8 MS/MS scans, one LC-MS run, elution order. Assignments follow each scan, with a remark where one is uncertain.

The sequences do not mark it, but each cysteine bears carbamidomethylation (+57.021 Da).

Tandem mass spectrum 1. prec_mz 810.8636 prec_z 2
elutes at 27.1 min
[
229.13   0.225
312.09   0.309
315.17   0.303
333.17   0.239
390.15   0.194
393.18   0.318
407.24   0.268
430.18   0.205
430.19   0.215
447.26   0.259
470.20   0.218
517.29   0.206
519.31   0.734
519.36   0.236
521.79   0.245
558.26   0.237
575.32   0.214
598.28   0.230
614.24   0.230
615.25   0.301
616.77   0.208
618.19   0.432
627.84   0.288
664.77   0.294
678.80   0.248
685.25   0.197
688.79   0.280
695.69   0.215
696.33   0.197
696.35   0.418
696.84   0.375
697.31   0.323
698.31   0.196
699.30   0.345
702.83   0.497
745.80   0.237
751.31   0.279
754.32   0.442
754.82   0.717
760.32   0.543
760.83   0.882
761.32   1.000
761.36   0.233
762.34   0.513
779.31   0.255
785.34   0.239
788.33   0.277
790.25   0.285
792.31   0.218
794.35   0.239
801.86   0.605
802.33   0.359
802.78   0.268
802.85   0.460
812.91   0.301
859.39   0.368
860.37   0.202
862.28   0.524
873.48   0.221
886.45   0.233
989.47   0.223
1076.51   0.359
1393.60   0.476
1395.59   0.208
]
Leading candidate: INSDDSNLY(ph)LTASK
Probability correct: 0.99
Chemical formula: C65H106N17O29P; Order taken from the database: N7-L8, L10-K14
Assignments:
[
229.13   0.225 (unknown)
312.09   0.309 (unknown)
315.17   0.303 (b3)
333.17   0.239 (unknown)
390.15   0.194 (unknown)
393.18   0.318 (unknown)
407.24   0.268 (unknown)
430.18   0.205 (unknown)
430.19   0.215 (b4)
447.26   0.259 (unknown)
470.20   0.218 (unknown)
517.29   0.206 (unknown)
519.31   0.734 (y5)
519.36   0.236 (unknown)
521.79   0.245 (unknown)
558.26   0.237 (unknown)
575.32   0.214 (unknown)
598.28   0.230 (unknown)
614.24   0.230 (b6-H2O)
615.25   0.301 (unknown)
616.77   0.208 (unknown)
618.19   0.432 (unknown)
627.84   0.288 (unknown)
664.77   0.294 (unknown)
678.80   0.248 (unknown)
685.25   0.197 (unknown)
688.79   0.280 (y12-NH3++)
695.69   0.215 (unknown)
696.33   0.197 (unknown)
696.35   0.418 (unknown)
696.84   0.375 (unknown)
697.31   0.323 (y12++)
698.31   0.196 (unknown)
699.30   0.345 (unknown)
702.83   0.497 (unknown)
745.80   0.237 (y13-NH3++)
751.31   0.279 (unknown)
754.32   0.442 (y13++)
754.82   0.717 (y13++ iso1)
760.32   0.543 (unknown)
760.83   0.882 (unknown)
761.32   1.000 (unknown)
761.36   0.233 (unknown)
762.34   0.513 (y6)
779.31   0.255 (unknown)
785.34   0.239 (unknown)
788.33   0.277 (unknown)
790.25   0.285 (unknown)
792.31   0.218 (unknown)
794.35   0.239 (unknown)
801.86   0.605 (precursor-H2O++)
802.33   0.359 (unknown)
802.78   0.268 (unknown)
802.85   0.460 (unknown)
812.91   0.301 (unknown)
859.39   0.368 (b8)
860.37   0.202 (unknown)
862.28   0.524 (unknown)
873.48   0.221 (unknown)
886.45   0.233 (unknown)
989.47   0.223 (y8)
1076.51   0.359 (y9)
1393.60   0.476 (y12)
1395.59   0.208 (unknown)
]

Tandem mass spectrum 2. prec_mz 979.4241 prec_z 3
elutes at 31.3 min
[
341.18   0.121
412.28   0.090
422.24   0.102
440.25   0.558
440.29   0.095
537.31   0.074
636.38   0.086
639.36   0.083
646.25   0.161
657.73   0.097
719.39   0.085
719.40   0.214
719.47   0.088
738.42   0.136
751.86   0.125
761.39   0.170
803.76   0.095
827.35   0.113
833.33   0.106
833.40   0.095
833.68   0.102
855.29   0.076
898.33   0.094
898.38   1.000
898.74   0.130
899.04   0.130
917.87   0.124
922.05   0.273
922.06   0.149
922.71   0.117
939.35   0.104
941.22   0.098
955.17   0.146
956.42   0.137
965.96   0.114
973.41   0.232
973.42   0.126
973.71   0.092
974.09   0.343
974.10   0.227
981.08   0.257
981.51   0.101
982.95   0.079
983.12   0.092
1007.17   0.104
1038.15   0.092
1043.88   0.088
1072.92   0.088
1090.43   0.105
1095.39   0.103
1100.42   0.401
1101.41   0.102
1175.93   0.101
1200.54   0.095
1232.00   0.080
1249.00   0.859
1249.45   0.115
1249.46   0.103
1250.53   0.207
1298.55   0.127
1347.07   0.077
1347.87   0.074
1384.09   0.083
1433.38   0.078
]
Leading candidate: ATAPVPTVGEGY(ph)GY(ph)GHESELSQASAAAR
Probability correct: 0.45
Could also be: ATAPVPTVGEGYGY(ph)GHES(ph)ELSQASAAAR - 0.05; ATAPVPTVGEGY(ph)GYGHES(ph)ELSQASAAAR - 0.05
Assignments, taking the likeliest candidate:
[
341.18   0.121 (b4)
412.28   0.090 (unknown)
422.24   0.102 (b5-H2O)
440.25   0.558 (b5)
440.29   0.095 (unknown)
537.31   0.074 (b6)
636.38   0.086 (unknown)
639.36   0.083 (unknown)
646.25   0.161 (unknown)
657.73   0.097 (unknown)
719.39   0.085 (unknown)
719.40   0.214 (b8-H2O)
719.47   0.088 (unknown)
738.42   0.136 (unknown)
751.86   0.125 (unknown)
761.39   0.170 (y8)
803.76   0.095 (unknown)
827.35   0.113 (unknown)
833.33   0.106 (unknown)
833.40   0.095 (unknown)
833.68   0.102 (unknown)
855.29   0.076 (unknown)
898.33   0.094 (unknown)
898.38   1.000 (y25+++)
898.74   0.130 (unknown)
899.04   0.130 (unknown)
917.87   0.124 (unknown)
922.05   0.273 (unknown)
922.06   0.149 (y26+++)
922.71   0.117 (unknown)
939.35   0.104 (unknown)
941.22   0.098 (unknown)
955.17   0.146 (unknown)
956.42   0.137 (unknown)
965.96   0.114 (unknown)
973.41   0.232 (unknown)
973.42   0.126 (precursor-H2O+++)
973.71   0.092 (unknown)
974.09   0.343 (unknown)
974.10   0.227 (unknown)
981.08   0.257 (unknown)
981.51   0.101 (unknown)
982.95   0.079 (unknown)
983.12   0.092 (unknown)
1007.17   0.104 (unknown)
1038.15   0.092 (unknown)
1043.88   0.088 (unknown)
1072.92   0.088 (unknown)
1090.43   0.105 (unknown)
1095.39   0.103 (unknown)
1100.42   0.401 (y20++)
1101.41   0.102 (unknown)
1175.93   0.101 (unknown)
1200.54   0.095 (unknown)
1232.00   0.080 (unknown)
1249.00   0.859 (y23++)
1249.45   0.115 (unknown)
1249.46   0.103 (unknown)
1250.53   0.207 (unknown)
1298.55   0.127 (y24++)
1347.07   0.077 (y25++)
1347.87   0.074 (unknown)
1384.09   0.083 (unknown)
1433.38   0.078 (unknown)
]

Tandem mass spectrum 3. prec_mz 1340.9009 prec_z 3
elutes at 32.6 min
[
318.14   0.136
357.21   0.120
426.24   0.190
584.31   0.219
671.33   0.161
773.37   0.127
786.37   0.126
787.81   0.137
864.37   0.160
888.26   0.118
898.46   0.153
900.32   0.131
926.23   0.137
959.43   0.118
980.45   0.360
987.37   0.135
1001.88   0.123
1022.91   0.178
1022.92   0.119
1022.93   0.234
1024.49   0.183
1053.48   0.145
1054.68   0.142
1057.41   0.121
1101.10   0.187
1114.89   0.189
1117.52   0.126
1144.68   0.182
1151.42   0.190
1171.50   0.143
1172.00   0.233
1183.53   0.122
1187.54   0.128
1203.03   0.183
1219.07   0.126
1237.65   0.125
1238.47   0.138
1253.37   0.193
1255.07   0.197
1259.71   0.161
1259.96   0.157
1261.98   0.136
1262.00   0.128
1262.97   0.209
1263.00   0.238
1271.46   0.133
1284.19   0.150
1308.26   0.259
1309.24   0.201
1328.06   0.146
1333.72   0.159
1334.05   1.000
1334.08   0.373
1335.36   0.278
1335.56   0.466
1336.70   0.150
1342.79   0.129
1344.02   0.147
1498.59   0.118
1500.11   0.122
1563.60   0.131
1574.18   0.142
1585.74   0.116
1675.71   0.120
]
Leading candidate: VQGEAVSNIQENTQT(ph)PTVQEESEEEEVDET(ph)GVEVK
Probability correct: 0.30
Could also be: VPEEAAQDRPMS(ph)PGDCPPETTETPKCSSPRGQEGSR - 0.15; VQGEAVSNIQENTQTPTVQEES(ph)EEEEVDET(ph)GVEVK - 0.05; VQGEAVSNIQENTQT(ph)PTVQEES(ph)EEEEVDETGVEVK - 0.05
Assignments, taking the likeliest candidate:
[
318.14   0.136 (unknown)
357.21   0.120 (y3-H2O)
426.24   0.190 (unknown)
584.31   0.219 (b6)
671.33   0.161 (b7)
773.37   0.127 (unknown)
786.37   0.126 (unknown)
787.81   0.137 (unknown)
864.37   0.160 (unknown)
888.26   0.118 (unknown)
898.46   0.153 (b9)
900.32   0.131 (unknown)
926.23   0.137 (unknown)
959.43   0.118 (unknown)
980.45   0.360 (unknown)
987.37   0.135 (unknown)
1001.88   0.123 (unknown)
1022.91   0.178 (y17++)
1022.92   0.119 (unknown)
1022.93   0.234 (unknown)
1024.49   0.183 (unknown)
1053.48   0.145 (unknown)
1054.68   0.142 (unknown)
1057.41   0.121 (unknown)
1101.10   0.187 (unknown)
1114.89   0.189 (unknown)
1117.52   0.126 (unknown)
1144.68   0.182 (unknown)
1151.42   0.190 (unknown)
1171.50   0.143 (y20++)
1172.00   0.233 (y20++ iso1)
1183.53   0.122 (unknown)
1187.54   0.128 (unknown)
1203.03   0.183 (unknown)
1219.07   0.126 (unknown)
1237.65   0.125 (unknown)
1238.47   0.138 (unknown)
1253.37   0.193 (unknown)
1255.07   0.197 (unknown)
1259.71   0.161 (unknown)
1259.96   0.157 (unknown)
1261.98   0.136 (unknown)
1262.00   0.128 (y21++)
1262.97   0.209 (unknown)
1263.00   0.238 (unknown)
1271.46   0.133 (unknown)
1284.19   0.150 (unknown)
1308.26   0.259 (precursor-H3PO4+++)
1309.24   0.201 (unknown)
1328.06   0.146 (unknown)
1333.72   0.159 (unknown)
1334.05   1.000 (unknown)
1334.08   0.373 (unknown)
1335.36   0.278 (unknown)
1335.56   0.466 (unknown)
1336.70   0.150 (unknown)
1342.79   0.129 (unknown)
1344.02   0.147 (unknown)
1498.59   0.118 (unknown)
1500.11   0.122 (unknown)
1563.60   0.131 (unknown)
1574.18   0.142 (unknown)
1585.74   0.116 (unknown)
1675.71   0.120 (y28++)
]

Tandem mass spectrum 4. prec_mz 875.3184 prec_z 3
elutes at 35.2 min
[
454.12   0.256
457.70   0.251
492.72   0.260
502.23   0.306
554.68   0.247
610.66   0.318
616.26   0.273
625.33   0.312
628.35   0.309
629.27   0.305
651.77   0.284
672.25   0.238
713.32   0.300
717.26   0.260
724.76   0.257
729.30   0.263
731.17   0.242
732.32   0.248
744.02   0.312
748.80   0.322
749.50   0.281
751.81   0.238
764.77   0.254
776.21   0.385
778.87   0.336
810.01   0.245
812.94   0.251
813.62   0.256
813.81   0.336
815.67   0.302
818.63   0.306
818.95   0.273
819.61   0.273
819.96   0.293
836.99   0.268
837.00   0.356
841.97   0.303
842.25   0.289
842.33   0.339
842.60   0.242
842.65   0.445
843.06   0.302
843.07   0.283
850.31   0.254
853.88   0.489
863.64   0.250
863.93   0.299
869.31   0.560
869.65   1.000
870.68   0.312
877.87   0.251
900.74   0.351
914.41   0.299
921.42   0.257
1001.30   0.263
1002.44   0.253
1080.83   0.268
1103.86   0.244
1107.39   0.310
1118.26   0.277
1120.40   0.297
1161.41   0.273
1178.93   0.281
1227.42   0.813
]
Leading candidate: AVSGYQSHDDSS(ph)DNS(ph)ECSFPFK
Probability correct: 0.20
Could also be: AVSGYQS(ph)HDDS(ph)SDNSECSFPFK - 0.05; AVSGY(ph)QSHDDS(ph)SDNSECSFPFK - 0.05; AVSGY(ph)QS(ph)HDDSSDNSECSFPFK - 0.05
Assignments, taking the likeliest candidate:
[
454.12   0.256 (unknown)
457.70   0.251 (y7++)
492.72   0.260 (unknown)
502.23   0.306 (unknown)
554.68   0.247 (unknown)
610.66   0.318 (unknown)
616.26   0.273 (unknown)
625.33   0.312 (y5)
628.35   0.309 (unknown)
629.27   0.305 (unknown)
651.77   0.284 (unknown)
672.25   0.238 (unknown)
713.32   0.300 (unknown)
717.26   0.260 (unknown)
724.76   0.257 (unknown)
729.30   0.263 (unknown)
731.17   0.242 (unknown)
732.32   0.248 (unknown)
744.02   0.312 (unknown)
748.80   0.322 (unknown)
749.50   0.281 (unknown)
751.81   0.238 (unknown)
764.77   0.254 (unknown)
776.21   0.385 (unknown)
778.87   0.336 (unknown)
810.01   0.245 (unknown)
812.94   0.251 (unknown)
813.62   0.256 (unknown)
813.81   0.336 (unknown)
815.67   0.302 (unknown)
818.63   0.306 (unknown)
818.95   0.273 (unknown)
819.61   0.273 (unknown)
819.96   0.293 (unknown)
836.99   0.268 (unknown)
837.00   0.356 (unknown)
841.97   0.303 (unknown)
842.25   0.289 (unknown)
842.33   0.339 (unknown)
842.60   0.242 (unknown)
842.65   0.445 (precursor-H3PO4+++)
843.06   0.302 (unknown)
843.07   0.283 (unknown)
850.31   0.254 (unknown)
853.88   0.489 (unknown)
863.64   0.250 (unknown)
863.93   0.299 (unknown)
869.31   0.560 (precursor-H2O+++)
869.65   1.000 (precursor-NH3+++)
870.68   0.312 (unknown)
877.87   0.251 (unknown)
900.74   0.351 (unknown)
914.41   0.299 (y7)
921.42   0.257 (unknown)
1001.30   0.263 (y16-NH3++)
1002.44   0.253 (unknown)
1080.83   0.268 (unknown)
1103.86   0.244 (unknown)
1107.39   0.310 (unknown)
1118.26   0.277 (unknown)
1120.40   0.297 (unknown)
1161.41   0.273 (unknown)
1178.93   0.281 (unknown)
1227.42   0.813 (y20++)
]

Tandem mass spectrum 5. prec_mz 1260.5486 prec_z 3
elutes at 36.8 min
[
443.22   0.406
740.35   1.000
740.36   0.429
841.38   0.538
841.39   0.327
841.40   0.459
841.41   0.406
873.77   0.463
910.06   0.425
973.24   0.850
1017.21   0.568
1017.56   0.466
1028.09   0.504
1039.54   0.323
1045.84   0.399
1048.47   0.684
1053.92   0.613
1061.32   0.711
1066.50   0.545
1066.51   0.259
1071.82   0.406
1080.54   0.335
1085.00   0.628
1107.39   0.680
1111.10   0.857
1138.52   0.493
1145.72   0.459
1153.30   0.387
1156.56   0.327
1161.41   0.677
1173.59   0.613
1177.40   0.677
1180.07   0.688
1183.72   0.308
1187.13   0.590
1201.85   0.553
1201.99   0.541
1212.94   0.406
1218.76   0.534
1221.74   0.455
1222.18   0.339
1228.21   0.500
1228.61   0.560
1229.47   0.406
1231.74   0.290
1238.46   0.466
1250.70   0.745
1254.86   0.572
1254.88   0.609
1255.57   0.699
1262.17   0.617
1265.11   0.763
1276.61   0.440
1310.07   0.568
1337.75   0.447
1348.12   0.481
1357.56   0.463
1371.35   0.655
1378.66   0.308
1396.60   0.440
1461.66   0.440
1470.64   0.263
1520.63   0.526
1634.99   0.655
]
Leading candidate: IEEAPEATPQPSQPGPSSPISLS(ph)AEEENAEGEVS(ph)R
Probability correct: 0.15
Could also be: IEEAPEATPQPSQPGPSS(ph)PISLS(ph)AEEENAEGEVSR - 0.10; IEEAPEATPQPSQPGPSS(ph)PISLSAEEENAEGEVS(ph)R - 0.10; IEEAPEATPQPSQPGPSSPIS(ph)LSAEEENAEGEVS(ph)R - 0.05
Assignments, taking the likeliest candidate:
[
443.22   0.406 (b4)
740.35   1.000 (b7)
740.36   0.429 (unknown)
841.38   0.538 (unknown)
841.39   0.327 (b8)
841.40   0.459 (unknown)
841.41   0.406 (unknown)
873.77   0.463 (unknown)
910.06   0.425 (unknown)
973.24   0.850 (unknown)
1017.21   0.568 (unknown)
1017.56   0.466 (unknown)
1028.09   0.504 (unknown)
1039.54   0.323 (unknown)
1045.84   0.399 (unknown)
1048.47   0.684 (unknown)
1053.92   0.613 (unknown)
1061.32   0.711 (unknown)
1066.50   0.545 (b10)
1066.51   0.259 (unknown)
1071.82   0.406 (unknown)
1080.54   0.335 (unknown)
1085.00   0.628 (unknown)
1107.39   0.680 (unknown)
1111.10   0.857 (unknown)
1138.52   0.493 (unknown)
1145.72   0.459 (unknown)
1153.30   0.387 (unknown)
1156.56   0.327 (unknown)
1161.41   0.677 (unknown)
1173.59   0.613 (unknown)
1177.40   0.677 (unknown)
1180.07   0.688 (unknown)
1183.72   0.308 (unknown)
1187.13   0.590 (unknown)
1201.85   0.553 (unknown)
1201.99   0.541 (unknown)
1212.94   0.406 (unknown)
1218.76   0.534 (unknown)
1221.74   0.455 (unknown)
1222.18   0.339 (unknown)
1228.21   0.500 (unknown)
1228.61   0.560 (unknown)
1229.47   0.406 (unknown)
1231.74   0.290 (unknown)
1238.46   0.466 (unknown)
1250.70   0.745 (unknown)
1254.86   0.572 (precursor-NH3+++)
1254.88   0.609 (unknown)
1255.57   0.699 (unknown)
1262.17   0.617 (unknown)
1265.11   0.763 (unknown)
1276.61   0.440 (unknown)
1310.07   0.568 (unknown)
1337.75   0.447 (unknown)
1348.12   0.481 (unknown)
1357.56   0.463 (y25++)
1371.35   0.655 (unknown)
1378.66   0.308 (b13)
1396.60   0.440 (unknown)
1461.66   0.440 (unknown)
1470.64   0.263 (unknown)
1520.63   0.526 (y28++)
1634.99   0.655 (unknown)
]

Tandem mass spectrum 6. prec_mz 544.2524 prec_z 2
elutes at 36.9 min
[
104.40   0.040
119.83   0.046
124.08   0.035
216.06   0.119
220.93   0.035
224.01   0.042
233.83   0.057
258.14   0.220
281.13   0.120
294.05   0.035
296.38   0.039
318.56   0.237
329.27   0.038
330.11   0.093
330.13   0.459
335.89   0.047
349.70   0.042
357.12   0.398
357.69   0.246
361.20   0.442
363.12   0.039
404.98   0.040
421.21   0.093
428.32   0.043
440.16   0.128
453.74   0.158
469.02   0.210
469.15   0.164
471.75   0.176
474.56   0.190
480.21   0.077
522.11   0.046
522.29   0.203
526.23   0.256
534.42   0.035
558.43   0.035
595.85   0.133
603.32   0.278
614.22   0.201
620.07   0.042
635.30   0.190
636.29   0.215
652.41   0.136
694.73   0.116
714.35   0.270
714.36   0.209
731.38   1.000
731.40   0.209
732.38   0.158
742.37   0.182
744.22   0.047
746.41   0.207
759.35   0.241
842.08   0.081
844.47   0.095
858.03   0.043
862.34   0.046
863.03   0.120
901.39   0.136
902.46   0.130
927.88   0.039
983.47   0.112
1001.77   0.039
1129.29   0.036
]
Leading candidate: Y(ph)IQELWR
Probability correct: 0.99
Chemical formula: C48H71N12O15P; Order taken from the database: W6-R7
Assignments:
[
104.40   0.040 (unknown)
119.83   0.046 (unknown)
124.08   0.035 (unknown)
216.06   0.119 (unknown)
220.93   0.035 (unknown)
224.01   0.042 (unknown)
233.83   0.057 (unknown)
258.14   0.220 (unknown)
281.13   0.120 (unknown)
294.05   0.035 (unknown)
296.38   0.039 (unknown)
318.56   0.237 (unknown)
329.27   0.038 (unknown)
330.11   0.093 (unknown)
330.13   0.459 (unknown)
335.89   0.047 (unknown)
349.70   0.042 (unknown)
357.12   0.398 (b2)
357.69   0.246 (unknown)
361.20   0.442 (y2)
363.12   0.039 (unknown)
404.98   0.040 (unknown)
421.21   0.093 (unknown)
428.32   0.043 (unknown)
440.16   0.128 (unknown)
453.74   0.158 (unknown)
469.02   0.210 (unknown)
469.15   0.164 (unknown)
471.75   0.176 (unknown)
474.56   0.190 (unknown)
480.21   0.077 (unknown)
522.11   0.046 (unknown)
522.29   0.203 (unknown)
526.23   0.256 (unknown)
534.42   0.035 (unknown)
558.43   0.035 (unknown)
595.85   0.133 (unknown)
603.32   0.278 (y4)
614.22   0.201 (b4)
620.07   0.042 (unknown)
635.30   0.190 (unknown)
636.29   0.215 (unknown)
652.41   0.136 (unknown)
694.73   0.116 (unknown)
714.35   0.270 (unknown)
714.36   0.209 (y5-NH3)
731.38   1.000 (y5)
731.40   0.209 (unknown)
732.38   0.158 (unknown)
742.37   0.182 (unknown)
744.22   0.047 (unknown)
746.41   0.207 (unknown)
759.35   0.241 (unknown)
842.08   0.081 (unknown)
844.47   0.095 (y6)
858.03   0.043 (unknown)
862.34   0.046 (unknown)
863.03   0.120 (unknown)
901.39   0.136 (unknown)
902.46   0.130 (unknown)
927.88   0.039 (unknown)
983.47   0.112 (unknown)
1001.77   0.039 (unknown)
1129.29   0.036 (unknown)
]

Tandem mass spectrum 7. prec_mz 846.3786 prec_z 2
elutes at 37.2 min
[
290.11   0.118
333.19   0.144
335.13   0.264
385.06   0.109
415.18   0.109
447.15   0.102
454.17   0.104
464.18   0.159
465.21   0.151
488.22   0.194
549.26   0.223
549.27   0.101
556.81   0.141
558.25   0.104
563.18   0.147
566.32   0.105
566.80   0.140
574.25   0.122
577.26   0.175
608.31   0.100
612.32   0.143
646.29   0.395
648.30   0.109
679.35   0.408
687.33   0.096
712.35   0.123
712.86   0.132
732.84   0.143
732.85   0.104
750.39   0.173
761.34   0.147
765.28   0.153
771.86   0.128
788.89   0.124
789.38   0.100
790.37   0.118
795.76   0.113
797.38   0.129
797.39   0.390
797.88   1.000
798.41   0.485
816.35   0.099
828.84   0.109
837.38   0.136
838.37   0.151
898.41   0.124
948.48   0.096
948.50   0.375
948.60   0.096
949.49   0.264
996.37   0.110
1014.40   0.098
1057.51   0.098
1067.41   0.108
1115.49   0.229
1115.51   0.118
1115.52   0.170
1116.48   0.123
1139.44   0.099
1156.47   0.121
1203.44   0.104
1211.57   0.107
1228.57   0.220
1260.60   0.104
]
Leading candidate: NGYELS(ph)PTAAANFTR
Probability correct: 0.99
Chemical formula: C70H107N20O27P; Order taken from the database: N1-Y3, P7-T8, A11-R15
Assignments:
[
290.11   0.118 (unknown)
333.19   0.144 (unknown)
335.13   0.264 (b3)
385.06   0.109 (unknown)
415.18   0.109 (unknown)
447.15   0.102 (b4-NH3)
454.17   0.104 (unknown)
464.18   0.159 (b4)
465.21   0.151 (unknown)
488.22   0.194 (unknown)
549.26   0.223 (a5)
549.27   0.101 (unknown)
556.81   0.141 (unknown)
558.25   0.104 (y10++)
563.18   0.147 (unknown)
566.32   0.105 (unknown)
566.80   0.140 (unknown)
574.25   0.122 (unknown)
577.26   0.175 (b5)
608.31   0.100 (y5)
612.32   0.143 (unknown)
646.29   0.395 (b6-H3PO4)
648.30   0.109 (unknown)
679.35   0.408 (y6)
687.33   0.096 (unknown)
712.35   0.123 (unknown)
712.86   0.132 (unknown)
732.84   0.143 (unknown)
732.85   0.104 (unknown)
750.39   0.173 (y7)
761.34   0.147 (unknown)
765.28   0.153 (unknown)
771.86   0.128 (unknown)
788.89   0.124 (unknown)
789.38   0.100 (unknown)
790.37   0.118 (unknown)
795.76   0.113 (unknown)
797.38   0.129 (unknown)
797.39   0.390 (precursor-H3PO4++)
797.88   1.000 (unknown)
798.41   0.485 (unknown)
816.35   0.099 (unknown)
828.84   0.109 (unknown)
837.38   0.136 (precursor-H2O++)
838.37   0.151 (unknown)
898.41   0.124 (unknown)
948.48   0.096 (y9)
948.50   0.375 (unknown)
948.60   0.096 (unknown)
949.49   0.264 (unknown)
996.37   0.110 (b9-NH3)
1014.40   0.098 (unknown)
1057.51   0.098 (b11-H3PO4)
1067.41   0.108 (b10-NH3)
1115.49   0.229 (y10)
1115.51   0.118 (unknown)
1115.52   0.170 (unknown)
1116.48   0.123 (unknown)
1139.44   0.099 (unknown)
1156.47   0.121 (unknown)
1203.44   0.104 (unknown)
1211.57   0.107 (unknown)
1228.57   0.220 (y11)
1260.60   0.104 (unknown)
]

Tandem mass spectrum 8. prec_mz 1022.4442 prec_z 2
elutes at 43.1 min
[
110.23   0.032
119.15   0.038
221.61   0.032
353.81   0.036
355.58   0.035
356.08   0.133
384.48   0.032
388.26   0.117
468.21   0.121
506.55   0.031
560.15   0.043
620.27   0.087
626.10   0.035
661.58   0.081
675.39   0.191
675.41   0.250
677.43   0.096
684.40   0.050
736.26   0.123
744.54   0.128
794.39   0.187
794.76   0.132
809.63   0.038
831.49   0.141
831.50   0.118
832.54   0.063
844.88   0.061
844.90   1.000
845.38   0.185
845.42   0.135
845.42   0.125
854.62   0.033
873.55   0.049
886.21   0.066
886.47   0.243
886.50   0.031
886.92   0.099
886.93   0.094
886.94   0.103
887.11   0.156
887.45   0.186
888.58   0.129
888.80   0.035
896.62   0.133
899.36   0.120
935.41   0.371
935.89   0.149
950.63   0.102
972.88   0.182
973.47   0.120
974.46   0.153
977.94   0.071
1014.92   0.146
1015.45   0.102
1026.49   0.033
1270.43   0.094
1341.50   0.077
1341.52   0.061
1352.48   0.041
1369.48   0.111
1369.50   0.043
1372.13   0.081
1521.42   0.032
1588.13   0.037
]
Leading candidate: S(ph)STPPGES(ph)YFGVSSLQLK
Probability correct: 0.35
Could also be: SST(ph)PPGES(ph)YFGVSSLQLK - 0.15; S(ph)STPPGESY(ph)FGVSSLQLK - 0.15; SST(ph)PPGESY(ph)FGVSSLQLK - 0.10
Assignments, taking the likeliest candidate:
[
110.23   0.032 (unknown)
119.15   0.038 (unknown)
221.61   0.032 (unknown)
353.81   0.036 (unknown)
355.58   0.035 (unknown)
356.08   0.133 (b3)
384.48   0.032 (unknown)
388.26   0.117 (y3)
468.21   0.121 (unknown)
506.55   0.031 (unknown)
560.15   0.043 (unknown)
620.27   0.087 (unknown)
626.10   0.035 (unknown)
661.58   0.081 (unknown)
675.39   0.191 (unknown)
675.41   0.250 (y6)
677.43   0.096 (unknown)
684.40   0.050 (unknown)
736.26   0.123 (b7)
744.54   0.128 (unknown)
794.39   0.187 (unknown)
794.76   0.132 (unknown)
809.63   0.038 (unknown)
831.49   0.141 (y8)
831.50   0.118 (unknown)
832.54   0.063 (unknown)
844.88   0.061 (unknown)
844.90   1.000 (y15++)
845.38   0.185 (unknown)
845.42   0.135 (unknown)
845.42   0.125 (unknown)
854.62   0.033 (unknown)
873.55   0.049 (unknown)
886.21   0.066 (unknown)
886.47   0.243 (unknown)
886.50   0.031 (unknown)
886.92   0.099 (y16-NH3++)
886.93   0.094 (unknown)
886.94   0.103 (unknown)
887.11   0.156 (unknown)
887.45   0.186 (unknown)
888.58   0.129 (unknown)
888.80   0.035 (unknown)
896.62   0.133 (unknown)
899.36   0.120 (unknown)
935.41   0.371 (unknown)
935.89   0.149 (unknown)
950.63   0.102 (unknown)
972.88   0.182 (unknown)
973.47   0.120 (unknown)
974.46   0.153 (unknown)
977.94   0.071 (unknown)
1014.92   0.146 (unknown)
1015.45   0.102 (unknown)
1026.49   0.033 (unknown)
1270.43   0.094 (b11)
1341.50   0.077 (unknown)
1341.52   0.061 (unknown)
1352.48   0.041 (unknown)
1369.48   0.111 (b12)
1369.50   0.043 (unknown)
1372.13   0.081 (unknown)
1521.42   0.032 (unknown)
1588.13   0.037 (unknown)
]

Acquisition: The sample comes from Homo sapiens. Enzyme used for proteolysis: trypsin.